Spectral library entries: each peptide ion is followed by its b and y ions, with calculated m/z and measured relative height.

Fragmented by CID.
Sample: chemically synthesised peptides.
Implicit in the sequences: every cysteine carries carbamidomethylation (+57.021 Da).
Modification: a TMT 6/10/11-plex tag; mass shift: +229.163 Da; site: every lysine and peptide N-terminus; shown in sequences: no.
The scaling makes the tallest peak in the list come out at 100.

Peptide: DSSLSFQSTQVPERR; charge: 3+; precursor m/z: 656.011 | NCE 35
279.161 11 y4(2+)
328.696 5 y5(2+)
331.220 21 y2
345.197 18 b1
392.725 3 y6(2+)
432.229 5 b2
443.249 5 y7(2+)
460.263 42 y3
486.765 5 y8(2+)
519.261 16 b3
550.794 5 y9(2+)
557.315 32 y4
624.328 45 y10(2+)
632.345 45 b4
667.844 5 y11(2+)
719.377 55 b5
724.386 13 y12(2+)
767.902 16 y13(2+)
784.442 5 y6
811.418 87 y14(2+)
866.446 29 b6
885.490 8 y7
896.457 100 b14(2+)
972.522 3 y8
994.504 29 b7
1081.536 11 b8
1182.584 5 b9
1310.643 8 b10
1409.711 11 b11
1635.806 18 b13

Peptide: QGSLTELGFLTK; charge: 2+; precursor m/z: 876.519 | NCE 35
358.229 26 b1
376.276 34 y1
415.250 14 b2
477.323 45 y2
502.282 34 b3
569.339 2 y8(2+)
590.407 36 y3
615.366 31 b4
697.908 6 y11(2+)
716.414 32 b5
737.476 29 y4
794.497 100 y5
845.457 99 b6
907.581 69 y6
958.541 61 b7
1015.562 39 b8
1036.624 34 y7
1137.672 53 y8
1162.631 43 b9
1250.756 19 y9
1275.715 34 b10
1337.788 13 y10
1376.762 22 b11
1394.809 52 y11

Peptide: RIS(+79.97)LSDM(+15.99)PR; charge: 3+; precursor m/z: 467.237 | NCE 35
175.119 20 y1
193.639 8 b1(2+)
250.181 5 b2(2+)
272.172 13 y2
311.137 4 y5(2+)
333.681 23 b3(2+)
367.679 5 y6(2+)
386.271 9 b1
390.223 2 b4(2+)
419.207 100 y3
433.739 14 b5(2+)
451.178 19 y7(2+)
491.252 52 b6(2+)
499.355 6 b2
507.720 4 y8(2+)
534.234 31 y4
564.770 18 b7(2+)
613.296 5 b8(2+)
621.266 46 y5
734.350 29 y6
779.438 8 b4
901.349 1 y7

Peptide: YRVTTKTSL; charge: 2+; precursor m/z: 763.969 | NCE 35
393.234 7 b1
549.335 18 b2
567.856 11 y8(2+)
604.382 32 b6(2+)
648.403 4 b3
654.906 32 b7(2+)
677.440 29 y4
698.422 100 b8(2+)
749.451 18 b4
778.487 11 y5
879.535 18 y6
978.603 36 y7
1134.704 7 y8

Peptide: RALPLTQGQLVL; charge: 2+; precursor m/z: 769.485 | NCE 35
344.254 2 y3
386.271 2 b1
457.308 2 b2
505.321 3 b7(2+)
529.334 1 y5
533.832 2 b8(2+)
570.393 16 b3
597.861 63 b9(2+)
654.404 78 b10(2+)
657.393 2 y6
667.445 2 b4
703.938 100 b11(2+)
758.441 2 y7
780.529 3 b5
881.577 4 b6
968.578 7 y9
1009.636 5 b7
1066.657 3 b8
1194.716 7 b9
1307.800 6 b10

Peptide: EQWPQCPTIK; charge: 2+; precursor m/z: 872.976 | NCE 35
359.213 14 b1
376.276 23 y1
487.271 34 b2
488.278 4 y6(2+)
489.360 7 y2
536.805 2 y7(2+)
590.407 2 y3
629.844 6 y8(2+)
673.351 54 b3
687.460 34 y4
693.874 1 y9(2+)
770.403 2 b4
847.491 14 y5
898.462 9 b5
975.549 3 y6
1058.493 18 b6
1072.602 100 y7
1256.593 4 b8
1258.682 16 y8
1369.677 18 b9
1386.740 6 y9

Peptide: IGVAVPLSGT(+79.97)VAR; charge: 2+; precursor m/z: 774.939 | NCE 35
246.156 7 y2
343.254 25 b1
345.224 45 y3
400.276 11 b2
490.252 4 y9(2+)
499.344 22 b3
570.381 28 b4
575.305 2 y11(2+)
583.260 4 y5
603.816 6 y12(2+)
669.450 100 b5
670.292 34 y6
766.502 41 b6
783.376 16 y7
879.586 11 b7
880.429 48 y8
966.619 6 b8
979.497 8 y9
1023.640 5 b9
1050.534 13 y10
1149.603 7 y11
1204.654 11 b10
1206.624 31 y12
1303.722 3 b11
1374.760 12 b12

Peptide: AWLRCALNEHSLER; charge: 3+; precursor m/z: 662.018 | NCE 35
301.207 14 b1
304.162 3 y2
321.172 3 y5(2+)
378.740 11 b4(2+)
385.693 1 y6(2+)
417.246 5 y3
442.715 3 y7(2+)
458.755 8 b5(2+)
487.287 15 b2
494.273 23 b6(2+)
499.257 3 y8(2+)
504.278 18 y4
534.775 3 y9(2+)
550.815 9 b7(2+)
600.371 18 b3
607.837 47 b8(2+)
614.791 6 y10(2+)
641.337 89 y5
672.358 61 b9(2+)
692.841 10 y11(2+)
740.888 24 b10(2+)
749.383 9 y12(2+)
756.472 11 b4
770.379 24 y6
784.404 30 b11(2+)
840.946 18 b12(2+)
842.423 23 y13(2+)
884.422 27 y7
905.467 100 b13(2+)
916.502 20 b5
987.540 3 b6
997.506 8 y8
1068.543 6 y9
1100.624 3 b7
1214.667 3 b8
1228.574 8 y10
1343.709 5 b9

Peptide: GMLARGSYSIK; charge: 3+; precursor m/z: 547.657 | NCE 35
188.642 5 y1(2+)
376.276 90 y1
379.731 65 b5(2+)
408.242 10 b6(2+)
418.232 15 b2
451.758 10 b7(2+)
489.360 55 y2
531.316 40 b3
533.289 15 b8(2+)
576.392 100 y3
602.353 30 b4
612.369 10 y9(2+)
633.347 30 b10(2+)
677.889 20 y10(2+)
739.455 20 y4
758.454 5 b5
826.487 10 y5
883.509 40 y6

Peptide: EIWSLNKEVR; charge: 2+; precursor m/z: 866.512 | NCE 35
274.187 24 y2
359.213 69 b1
403.230 3 y3
472.297 59 b2
537.827 7 y7(2+)
630.867 22 y8(2+)
658.376 42 b3
665.400 20 b7(2+)
687.409 91 y9(2+)
729.922 50 b8(2+)
745.408 28 b4
760.488 16 y4
779.456 61 b9(2+)
858.492 25 b5
874.531 19 y5
972.535 15 b6
987.615 30 y6
1074.647 82 y7
1260.726 100 y8
1329.793 15 b7
1373.810 55 y9
1458.836 70 b8
1557.904 38 b9

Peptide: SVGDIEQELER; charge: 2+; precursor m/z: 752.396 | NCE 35
304.162 1 y2
317.202 13 b1
416.271 9 b2
417.246 16 y3
473.292 5 b3
516.254 3 y8(2+)
546.288 3 y4
588.319 100 b4
674.347 28 y5
701.403 20 b5
803.389 10 y6
830.446 36 b6
916.473 89 y7
958.504 13 b7
1031.500 6 y8
1087.547 28 b8
1088.522 32 y9
1187.590 14 y10
1200.631 9 b9
1329.674 19 b10

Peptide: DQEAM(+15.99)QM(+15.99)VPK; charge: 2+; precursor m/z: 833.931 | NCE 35
473.256 100 b2
602.298 11 b3
1194.606 33 y8

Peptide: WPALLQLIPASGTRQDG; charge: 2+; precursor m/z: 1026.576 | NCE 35
416.250 18 b1
444.712 1 y9(2+)
513.302 4 b2
576.274 4 y5
584.339 4 b3
633.295 2 y6
678.367 3 y13(2+)
697.423 12 b4
720.327 6 y7
734.910 6 y14(2+)
770.428 4 y15(2+)
791.364 8 y8
810.508 19 b5
818.954 7 y16(2+)
867.517 15 b14(2+)
888.417 74 y9
931.546 7 b15(2+)
938.566 26 b6
989.060 100 b16(2+)
1001.501 20 y10
1051.650 15 b7
1114.585 6 y11
1164.734 30 b8
1242.644 12 y12
1261.787 2 b9
1355.728 11 y13
1419.856 3 b11
1468.812 4 y14
1577.925 2 b13
1636.902 44 y16

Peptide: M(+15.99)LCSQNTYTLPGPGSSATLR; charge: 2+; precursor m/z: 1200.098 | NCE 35
547.320 1 y5
650.320 1 b3
737.352 1 b4
788.426 5 y8
845.448 6 y9
865.411 2 b5
942.500 100 y10
979.454 3 b6
1055.584 17 y11
1080.502 3 b7
1156.632 13 y12
1243.565 5 b8
1319.695 7 y13
1344.613 9 b9
1420.743 5 y14
1457.697 18 b10
1534.786 4 y15
1611.771 1 b12
1662.845 2 y16
1749.877 4 y17
1909.907 3 y18